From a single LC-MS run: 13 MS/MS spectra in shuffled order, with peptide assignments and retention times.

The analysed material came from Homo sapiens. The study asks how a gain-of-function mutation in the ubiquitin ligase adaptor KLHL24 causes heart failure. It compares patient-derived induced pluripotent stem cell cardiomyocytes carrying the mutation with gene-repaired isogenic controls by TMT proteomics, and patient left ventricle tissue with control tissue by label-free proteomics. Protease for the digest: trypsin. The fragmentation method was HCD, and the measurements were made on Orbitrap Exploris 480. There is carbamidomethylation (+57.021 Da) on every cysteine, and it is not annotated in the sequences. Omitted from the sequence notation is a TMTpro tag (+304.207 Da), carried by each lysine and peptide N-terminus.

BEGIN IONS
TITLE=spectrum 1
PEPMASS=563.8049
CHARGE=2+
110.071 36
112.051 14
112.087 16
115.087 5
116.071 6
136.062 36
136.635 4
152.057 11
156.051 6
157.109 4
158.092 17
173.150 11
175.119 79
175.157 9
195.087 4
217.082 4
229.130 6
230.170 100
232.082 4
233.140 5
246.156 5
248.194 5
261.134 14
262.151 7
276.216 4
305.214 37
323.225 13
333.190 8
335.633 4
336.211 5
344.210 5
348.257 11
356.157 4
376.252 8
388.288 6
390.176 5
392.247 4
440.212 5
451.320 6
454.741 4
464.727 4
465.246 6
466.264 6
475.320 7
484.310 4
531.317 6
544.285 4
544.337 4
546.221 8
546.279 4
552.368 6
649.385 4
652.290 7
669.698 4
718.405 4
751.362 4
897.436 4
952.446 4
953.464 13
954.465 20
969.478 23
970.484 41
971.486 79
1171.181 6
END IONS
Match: AVSSSSER, very likely
Interpreted peaks: imm R-NH3 = 112.087; y1-H2O = 157.109; y1-NH3 = 158.092; y1 = 175.119; intact tag = 305.214; a1 = 348.257; b1 = 376.252; b2 = 475.320; b3-H2O = 544.337; b4 = 649.385; y6 = 652.290; b5-H2O = 718.405; y7 = 751.362
Retention time: 36.6 min

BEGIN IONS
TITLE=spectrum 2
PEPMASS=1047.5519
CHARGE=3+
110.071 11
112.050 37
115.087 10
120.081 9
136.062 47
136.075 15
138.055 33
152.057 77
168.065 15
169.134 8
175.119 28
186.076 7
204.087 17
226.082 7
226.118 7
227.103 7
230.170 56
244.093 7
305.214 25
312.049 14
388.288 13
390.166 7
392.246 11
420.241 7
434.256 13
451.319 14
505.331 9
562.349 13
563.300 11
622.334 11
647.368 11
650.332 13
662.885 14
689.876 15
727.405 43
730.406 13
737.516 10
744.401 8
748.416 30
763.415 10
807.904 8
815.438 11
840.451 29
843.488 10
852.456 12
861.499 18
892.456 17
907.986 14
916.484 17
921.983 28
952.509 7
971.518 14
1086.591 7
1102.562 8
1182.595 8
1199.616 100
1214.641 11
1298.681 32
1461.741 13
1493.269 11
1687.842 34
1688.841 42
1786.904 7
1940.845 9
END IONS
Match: EESLEKEPEYVPWTATSGPGGIR, near certain
Interpreted peaks: imm Y = 136.075; y1 = 175.119; int(EP) = 227.103; intact tag = 305.214; int(PEY) = 390.166; b1 = 434.256; int(EK) = 562.349; b2 = 563.300; a3 = 622.334; b3 = 650.332; b6 2+ = 662.885; b7 2+ = 727.405; y8 = 744.401; b4 = 763.415; y9 = 815.438; b9 2+ = 840.451; b5 = 892.456; y10 = 916.484; b10 2+ = 921.983; b11 2+ = 971.518; y11 = 1102.562; y12-NH3 = 1182.595; y12 = 1199.616; y13 = 1298.681; y14 = 1461.741; y16 = 1687.842; y16 iso1 = 1688.841
Retention time: 100.4 min

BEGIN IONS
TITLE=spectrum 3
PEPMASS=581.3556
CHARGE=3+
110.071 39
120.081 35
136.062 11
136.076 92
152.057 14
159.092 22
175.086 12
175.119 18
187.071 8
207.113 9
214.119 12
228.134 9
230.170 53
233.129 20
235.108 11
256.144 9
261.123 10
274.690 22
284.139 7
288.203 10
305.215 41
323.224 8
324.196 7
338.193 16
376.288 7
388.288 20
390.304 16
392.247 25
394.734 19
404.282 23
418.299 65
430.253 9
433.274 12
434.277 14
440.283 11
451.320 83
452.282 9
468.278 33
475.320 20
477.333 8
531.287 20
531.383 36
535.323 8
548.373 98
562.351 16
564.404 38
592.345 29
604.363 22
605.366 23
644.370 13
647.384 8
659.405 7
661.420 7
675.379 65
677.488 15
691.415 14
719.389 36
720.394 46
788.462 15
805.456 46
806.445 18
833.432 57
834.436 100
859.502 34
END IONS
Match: VMGVNPYILK, near certain
Interpreted peaks: imm Y = 136.076; intact tag = 305.215; a1 = 376.288; b1 = 404.282; y1 = 451.320; b2 = 535.323; y2 = 564.404; b3 = 592.345; y3 = 677.488; b4 = 691.415; b5 = 805.456
Retention time: 112.0 min

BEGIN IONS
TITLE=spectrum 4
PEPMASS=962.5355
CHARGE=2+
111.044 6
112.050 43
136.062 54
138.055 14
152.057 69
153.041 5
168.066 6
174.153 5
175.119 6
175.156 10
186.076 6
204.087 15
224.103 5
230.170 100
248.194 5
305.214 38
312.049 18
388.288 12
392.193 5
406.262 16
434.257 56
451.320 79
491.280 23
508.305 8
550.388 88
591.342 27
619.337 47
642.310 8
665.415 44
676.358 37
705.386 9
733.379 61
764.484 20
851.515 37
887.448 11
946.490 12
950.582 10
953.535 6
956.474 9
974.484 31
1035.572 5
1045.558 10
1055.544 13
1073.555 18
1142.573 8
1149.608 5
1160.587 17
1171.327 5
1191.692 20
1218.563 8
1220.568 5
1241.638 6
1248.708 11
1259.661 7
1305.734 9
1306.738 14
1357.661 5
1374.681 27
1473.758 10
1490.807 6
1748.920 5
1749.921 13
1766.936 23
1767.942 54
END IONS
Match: EGQGGPGSVSVDVK, near certain
Interpreted peaks: intact tag = 305.214; a1 = 406.262; b1 = 434.257; y1 = 451.320; b2 = 491.280; y2 = 550.388; a3 = 591.342; b3 = 619.337; y3 = 665.415; b4 = 676.358; a5 = 705.386; b5 = 733.379; y4 = 764.484; y5 = 851.515; b7 = 887.448; a8 = 946.490; y6 = 950.582; p-H2O 2+ = 953.535; b8-H2O = 956.474; b8 = 974.484; a9 = 1045.558; b9-H2O = 1055.544; b9 = 1073.555; b10-H2O = 1142.573; b10 = 1160.587; y9 = 1191.692; b11-H2O = 1241.638; y10 = 1248.708; b11 = 1259.661; y11 = 1305.734; y11 iso1 = 1306.738; b12-NH3 = 1357.661; b12 = 1374.681; b13 = 1473.758; y13 = 1490.807
Retention time: 77.6 min

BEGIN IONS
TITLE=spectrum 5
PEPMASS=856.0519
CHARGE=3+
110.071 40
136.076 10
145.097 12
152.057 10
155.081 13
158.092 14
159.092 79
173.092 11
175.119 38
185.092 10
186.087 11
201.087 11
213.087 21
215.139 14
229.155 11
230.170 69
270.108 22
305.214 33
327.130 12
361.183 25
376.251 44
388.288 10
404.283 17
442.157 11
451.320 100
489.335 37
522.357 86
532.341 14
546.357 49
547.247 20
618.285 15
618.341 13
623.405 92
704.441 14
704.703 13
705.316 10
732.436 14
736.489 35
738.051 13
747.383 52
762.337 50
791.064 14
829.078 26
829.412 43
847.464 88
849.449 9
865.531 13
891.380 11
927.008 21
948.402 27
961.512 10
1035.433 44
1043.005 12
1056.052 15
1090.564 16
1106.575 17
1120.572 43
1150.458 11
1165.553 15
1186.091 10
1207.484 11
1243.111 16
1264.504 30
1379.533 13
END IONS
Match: ALGWDWGPDGGDSGEGSAGEGER, near certain
Interpreted peaks: y1-NH3 = 158.092; imm W = 159.092; y1 = 175.119; int(GPD) = 270.108; intact tag = 305.214; int(GPDG) = 327.130; y3 = 361.183; b1 = 376.251; int(PDGGD) = 442.157; b2 = 489.335; b3 = 546.357; y5 = 547.247; y6 = 618.285; a4 = 704.441; y7 = 705.316; b4 = 732.436; y8 = 762.337; b5 = 847.464; y9 = 891.380; y10 = 948.402; y11 = 1035.433; b7 = 1090.564; y12 = 1150.458; y13 = 1207.484; y14 = 1264.504; y15 = 1379.533
Retention time: 101.2 min

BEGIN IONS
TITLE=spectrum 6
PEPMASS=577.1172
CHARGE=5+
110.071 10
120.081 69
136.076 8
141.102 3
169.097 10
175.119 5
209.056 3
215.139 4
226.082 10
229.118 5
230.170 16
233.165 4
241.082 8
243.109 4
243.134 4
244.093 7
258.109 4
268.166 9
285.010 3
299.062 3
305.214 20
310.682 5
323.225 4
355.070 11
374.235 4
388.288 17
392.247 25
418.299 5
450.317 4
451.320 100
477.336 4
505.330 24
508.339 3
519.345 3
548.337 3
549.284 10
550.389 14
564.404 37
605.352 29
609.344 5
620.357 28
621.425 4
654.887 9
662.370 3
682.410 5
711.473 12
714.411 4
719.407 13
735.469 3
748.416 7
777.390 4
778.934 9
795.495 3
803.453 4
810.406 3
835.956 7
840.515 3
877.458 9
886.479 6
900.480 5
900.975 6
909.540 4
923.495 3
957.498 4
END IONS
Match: SLDQEIARPLENENQEFLK, near certain
Interpreted peaks: imm F = 120.081; int(EI-CO) = 215.139; int(LD) = 229.118; int(NQ) = 243.109; int(EI) = 243.134; int(DQ) = 244.093; int(QE) = 258.109; intact tag = 305.214; b1 = 392.247; y1 = 451.320; a2 = 477.336; b2 = 505.330; y2 = 564.404; b8 2+ = 609.344; b3 = 620.357; y3 = 711.473; b10 2+ = 714.411; b4 = 748.416; b11 2+ = 778.934; b12 2+ = 835.956; y4 = 840.515; b5 = 877.458; b13 2+ = 900.480; b13 2+ iso1 = 900.975; b14 2+ = 957.498
Likely co-fragmented peptide: EDLDKVEPAVIEAQNAVK [z=5] - b2 = 549.284; y2 = 550.389; y3 = 621.425; b3 = 662.370; y4 = 735.469; b4 = 777.390
Retention time: 102.8 min

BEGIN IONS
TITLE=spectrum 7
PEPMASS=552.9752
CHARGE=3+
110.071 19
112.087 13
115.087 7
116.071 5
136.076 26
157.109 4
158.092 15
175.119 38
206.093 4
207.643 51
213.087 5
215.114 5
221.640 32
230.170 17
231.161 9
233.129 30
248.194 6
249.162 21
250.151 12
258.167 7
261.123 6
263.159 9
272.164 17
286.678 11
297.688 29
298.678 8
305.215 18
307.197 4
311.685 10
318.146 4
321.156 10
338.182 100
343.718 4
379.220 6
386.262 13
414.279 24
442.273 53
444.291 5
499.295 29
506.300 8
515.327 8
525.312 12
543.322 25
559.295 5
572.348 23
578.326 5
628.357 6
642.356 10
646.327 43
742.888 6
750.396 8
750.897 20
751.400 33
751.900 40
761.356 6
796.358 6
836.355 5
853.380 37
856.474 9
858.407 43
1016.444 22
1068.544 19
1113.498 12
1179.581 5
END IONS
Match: RQPLPDSGQAAGR, near certain
Interpreted peaks: imm R-NH3 = 112.087; y1-H2O = 157.109; y1-NH3 = 158.092; y1 = 175.119; y2-NH3 = 215.114; b1 2+ = 231.161; b2-NH3 2+ = 286.678; intact tag = 305.215; b3 2+ = 343.718; b6 2+ = 506.300; y6 = 559.295; b2-NH3 = 572.348; b8 2+ = 578.326; b9 2+ = 642.356; y7 = 646.327; y8 = 761.356; y9 = 858.407; y11 = 1068.544; y12-NH3 = 1179.581
Retention time: 49.1 min

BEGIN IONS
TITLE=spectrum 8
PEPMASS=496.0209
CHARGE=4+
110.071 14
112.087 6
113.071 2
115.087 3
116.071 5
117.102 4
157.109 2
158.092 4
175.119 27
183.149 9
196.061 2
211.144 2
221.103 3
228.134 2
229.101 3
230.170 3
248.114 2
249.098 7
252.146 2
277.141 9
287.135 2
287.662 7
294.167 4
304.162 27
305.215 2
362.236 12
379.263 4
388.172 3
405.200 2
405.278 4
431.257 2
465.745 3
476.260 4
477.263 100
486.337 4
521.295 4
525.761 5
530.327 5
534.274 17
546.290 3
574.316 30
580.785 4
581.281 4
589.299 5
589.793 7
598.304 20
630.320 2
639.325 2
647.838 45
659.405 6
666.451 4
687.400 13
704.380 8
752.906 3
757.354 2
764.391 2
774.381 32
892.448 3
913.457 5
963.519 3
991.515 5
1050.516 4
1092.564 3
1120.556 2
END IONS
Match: GDPIVQHRPMLEER, near certain
Interpreted peaks: imm H = 110.071; imm R-NH3 = 112.087; y1-H2O = 157.109; y1-NH3 = 158.092; y1 = 175.119; int(PI-CO) = 183.149; int(PI) = 211.144; int(VQ) = 228.134; int(PM) = 229.101; y2-NH3 = 287.135; int(HR) = 294.167; y2 = 304.162; intact tag = 305.215; b1 = 362.236; y7 2+ = 465.745; b2 = 477.263; int(VQHR) = 521.295; y8-NH3 2+ = 525.761; y8 2+ = 534.274; y4 = 546.290; b3 = 574.316; y9-H2O 2+ = 589.299; y9-NH3 2+ = 589.793; y9 2+ = 598.304; y10-NH3 2+ = 639.325; y10 2+ = 647.838; a4 = 659.405; b4 = 687.400; y11 2+ = 704.380; y12 2+ = 752.906; y6-NH3 = 757.354; y6 = 774.381; y7-NH3 = 913.457; y8-NH3 = 1050.516
Retention time: 66.9 min

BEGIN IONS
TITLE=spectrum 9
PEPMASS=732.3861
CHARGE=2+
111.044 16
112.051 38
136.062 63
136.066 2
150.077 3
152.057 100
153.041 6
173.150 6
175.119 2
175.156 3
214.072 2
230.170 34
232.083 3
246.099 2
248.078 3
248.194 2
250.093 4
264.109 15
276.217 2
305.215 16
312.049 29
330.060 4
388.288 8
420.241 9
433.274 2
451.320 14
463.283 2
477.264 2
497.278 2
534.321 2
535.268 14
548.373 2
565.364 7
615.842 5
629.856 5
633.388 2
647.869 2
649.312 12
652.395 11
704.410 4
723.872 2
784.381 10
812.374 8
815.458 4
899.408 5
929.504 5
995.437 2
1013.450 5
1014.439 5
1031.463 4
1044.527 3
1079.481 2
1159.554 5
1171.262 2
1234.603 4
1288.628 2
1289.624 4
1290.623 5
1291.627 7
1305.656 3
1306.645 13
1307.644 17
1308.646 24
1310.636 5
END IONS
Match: DDNYSNK, near certain
Interpreted peaks: intact tag = 305.215; b1 = 420.241; y1 = 451.320; b2 = 535.268; y2 = 565.364; b3 = 649.312; y3 = 652.395; p-NH3 2+ = 723.872; a4 = 784.381; b4 = 812.374; y4 = 815.458; b5 = 899.408; y5 = 929.504; b6-H2O = 995.437; b6 = 1013.450; y6 = 1044.527
Retention time: 54.3 min

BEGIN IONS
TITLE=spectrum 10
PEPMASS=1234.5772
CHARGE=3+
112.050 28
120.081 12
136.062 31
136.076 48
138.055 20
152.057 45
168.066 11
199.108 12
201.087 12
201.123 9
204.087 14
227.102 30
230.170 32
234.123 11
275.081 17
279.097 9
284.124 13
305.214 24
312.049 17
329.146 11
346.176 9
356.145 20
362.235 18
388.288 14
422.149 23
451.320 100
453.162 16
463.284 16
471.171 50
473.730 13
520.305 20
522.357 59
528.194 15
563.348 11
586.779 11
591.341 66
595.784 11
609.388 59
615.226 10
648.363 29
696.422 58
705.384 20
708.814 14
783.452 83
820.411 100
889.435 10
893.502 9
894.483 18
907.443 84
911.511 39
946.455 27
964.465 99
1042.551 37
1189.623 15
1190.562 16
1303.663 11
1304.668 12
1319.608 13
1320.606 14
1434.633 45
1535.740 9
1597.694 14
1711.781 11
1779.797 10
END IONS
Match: GTGAGGDSGPEEDYLSLGAEACNFMQSSSAK, near certain
Interpreted peaks: imm F = 120.081; imm Y = 136.076; int(PE-CO) = 199.108; int(AE) = 201.087; int(LS) = 201.123; int(PE) = 227.102; int(CN) = 275.081; int(DY) = 279.097; int(GPE) = 284.124; intact tag = 305.214; int(GAEA) = 329.146; int(PEE) = 356.145; b1 = 362.235; int(CNF) = 422.149; y1 = 451.320; b2 = 463.284; int(PEED) = 471.171; b3 = 520.305; y2 = 522.357; a4 = 563.348; b4 = 591.341; y3 = 609.388; b5 = 648.363; y4 = 696.422; b6 = 705.384; y5 = 783.452; b7 = 820.411; b8-H2O = 889.435; y6-H2O = 893.502; y6-NH3 = 894.483; b8 = 907.443; y6 = 911.511; b9-H2O = 946.455; b9 = 964.465; y7 = 1042.551; y8 = 1189.623; b11 = 1190.562; y9 = 1303.663; y9 iso1 = 1304.668; b12 = 1319.608; b12 iso1 = 1320.606; b13 = 1434.633; b14 = 1597.694; b16-H2O = 1779.797
Retention time: 118.2 min

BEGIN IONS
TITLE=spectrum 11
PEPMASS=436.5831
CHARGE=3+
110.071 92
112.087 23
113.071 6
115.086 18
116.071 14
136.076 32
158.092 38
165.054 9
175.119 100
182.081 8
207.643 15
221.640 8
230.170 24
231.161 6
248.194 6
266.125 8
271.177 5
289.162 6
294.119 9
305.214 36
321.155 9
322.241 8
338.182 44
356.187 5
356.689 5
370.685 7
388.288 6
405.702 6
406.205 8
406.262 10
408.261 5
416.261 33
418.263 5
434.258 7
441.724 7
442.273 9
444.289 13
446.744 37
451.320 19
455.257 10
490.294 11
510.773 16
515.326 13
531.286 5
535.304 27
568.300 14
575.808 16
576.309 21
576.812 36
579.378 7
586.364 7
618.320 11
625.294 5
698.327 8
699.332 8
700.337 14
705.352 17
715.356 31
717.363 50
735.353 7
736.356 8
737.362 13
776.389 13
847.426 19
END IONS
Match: RAASSDQLR, near certain
Interpreted peaks: imm R-NH3 = 112.087; y1-NH3 = 158.092; y1 = 175.119; b1 2+ = 231.161; y2-NH3 = 271.177; intact tag = 305.214; y3 = 416.261; b6 2+ = 446.744; b7 2+ = 510.773; b2-NH3 = 515.326; y4 = 531.286; b3-NH3 = 586.364; y5 = 618.320; y6 = 705.352; y7 = 776.389; y8 = 847.426
Retention time: 38.5 min

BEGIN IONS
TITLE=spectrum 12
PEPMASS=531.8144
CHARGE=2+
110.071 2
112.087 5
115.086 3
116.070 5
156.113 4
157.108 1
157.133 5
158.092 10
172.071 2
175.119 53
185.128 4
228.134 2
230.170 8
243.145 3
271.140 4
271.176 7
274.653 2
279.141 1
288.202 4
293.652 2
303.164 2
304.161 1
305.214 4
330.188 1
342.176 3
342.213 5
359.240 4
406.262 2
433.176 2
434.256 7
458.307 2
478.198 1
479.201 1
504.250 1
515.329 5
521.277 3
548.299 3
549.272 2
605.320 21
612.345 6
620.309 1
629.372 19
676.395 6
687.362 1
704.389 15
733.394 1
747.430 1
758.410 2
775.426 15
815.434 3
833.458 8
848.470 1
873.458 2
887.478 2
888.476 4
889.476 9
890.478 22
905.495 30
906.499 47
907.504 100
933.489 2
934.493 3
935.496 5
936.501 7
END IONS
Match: ENGVALR, near certain
Interpreted peaks: imm R-NH3 = 112.087; y1-H2O = 157.108; y1-NH3 = 158.092; y1 = 175.119; int(GVA) = 228.134; int(NGV) = 271.140; y2-NH3 = 271.176; y2 = 288.202; intact tag = 305.214; int(NGVA) = 342.176; y3-NH3 = 342.213; y3 = 359.240; a1 = 406.262; b1 = 434.256; y4 = 458.307; y5 = 515.329; b2 = 548.299; b3 = 605.320; y6-NH3 = 612.345; y6 = 629.372; a4 = 676.395; b4-NH3 = 687.362; b4 = 704.389; a5 = 747.430; b5 = 775.426
Retention time: 57.6 min

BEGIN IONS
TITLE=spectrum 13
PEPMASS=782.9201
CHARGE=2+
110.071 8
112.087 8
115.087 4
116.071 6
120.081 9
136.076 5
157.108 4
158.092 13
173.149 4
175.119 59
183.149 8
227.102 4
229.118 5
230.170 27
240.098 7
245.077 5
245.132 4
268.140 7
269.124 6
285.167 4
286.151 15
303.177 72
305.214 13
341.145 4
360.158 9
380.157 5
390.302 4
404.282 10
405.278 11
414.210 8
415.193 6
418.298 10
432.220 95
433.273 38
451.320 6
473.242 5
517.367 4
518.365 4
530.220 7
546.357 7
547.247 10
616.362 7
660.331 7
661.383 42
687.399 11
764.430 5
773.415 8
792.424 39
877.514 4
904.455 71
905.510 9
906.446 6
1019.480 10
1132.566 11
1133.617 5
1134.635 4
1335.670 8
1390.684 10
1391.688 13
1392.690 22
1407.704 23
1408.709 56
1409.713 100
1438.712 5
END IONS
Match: QLDMILDEQR, near certain
Interpreted peaks: imm R-NH3 = 112.087; y1-H2O = 157.108; y1-NH3 = 158.092; y1 = 175.119; int(LD) = 229.118; int(DE) = 245.077; int(MI) = 245.132; y2-H2O = 285.167; y2-NH3 = 286.151; y2 = 303.177; intact tag = 305.214; int(LDM) = 360.158; a1 = 405.278; y3-H2O = 414.210; y3-NH3 = 415.193; y3 = 432.220; b1 = 433.273; int(LDMI) = 473.242; a2 = 518.365; y4-NH3 = 530.220; b2 = 546.357; y4 = 547.247; y5 = 660.331; b3 = 661.383; a4 = 764.430; y6 = 773.415; b4 = 792.424; a5 = 877.514; y7 = 904.455; b5 = 905.510; y8 = 1019.480; y9 = 1132.566; b7 = 1133.617
Retention time: 98.6 min